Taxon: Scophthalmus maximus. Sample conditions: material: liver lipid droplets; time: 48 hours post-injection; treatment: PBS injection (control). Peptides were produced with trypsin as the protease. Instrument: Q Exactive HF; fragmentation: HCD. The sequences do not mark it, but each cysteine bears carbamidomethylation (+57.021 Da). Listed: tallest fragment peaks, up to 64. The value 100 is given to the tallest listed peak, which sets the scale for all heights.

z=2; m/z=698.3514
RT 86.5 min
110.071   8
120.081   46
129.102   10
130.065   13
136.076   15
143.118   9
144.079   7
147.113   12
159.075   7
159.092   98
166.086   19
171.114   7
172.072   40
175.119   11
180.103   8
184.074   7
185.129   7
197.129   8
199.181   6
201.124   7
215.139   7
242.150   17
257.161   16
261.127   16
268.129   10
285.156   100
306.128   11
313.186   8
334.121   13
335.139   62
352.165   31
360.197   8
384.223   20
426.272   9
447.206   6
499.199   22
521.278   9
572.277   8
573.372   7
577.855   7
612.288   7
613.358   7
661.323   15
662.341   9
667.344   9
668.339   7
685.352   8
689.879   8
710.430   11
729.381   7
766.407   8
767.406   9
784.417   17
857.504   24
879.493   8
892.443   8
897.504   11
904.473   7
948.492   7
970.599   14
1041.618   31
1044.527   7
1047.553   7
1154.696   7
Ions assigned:
- y1 +F, 166.086
- y2 +W, 352.165
- y3 +M(ox), 499.199
- y4 +L, 612.288
- b2 +NG, 172.072
- b3 +L, 285.156
- b4 +V, 384.223
- b7 +ATE, 685.352
- b8 +V, 784.417
- b9 +L, 897.504
- y9-CH4SO, 1047.553
- b3-NH3, 268.129
- b7-H2O, 667.344
- b8-H2O, 766.407
- b9-H2O, 879.493
- a2, 144.079
- a3, 257.161
- int. GL-CO, 143.118
- int. GL, 171.114
- int. LM(ox), 261.127
- int. M(ox)W-CO, 306.128
- int. M(ox)W, 334.121
- int. VLM(ox), 360.197
- int. LM(ox)W, 447.206
- F immonium, 120.081
- W immonium, 159.092
Possible identities:
- NGLVATEVLM(ox)WF - 0.99
Calculated mass: 1394.6904 Da
Precursor error: -1.6 ppm
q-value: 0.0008
Peptide ends: one end was not made by the enzyme
Order not fixed by the main ion series: N1-G2, A5-E7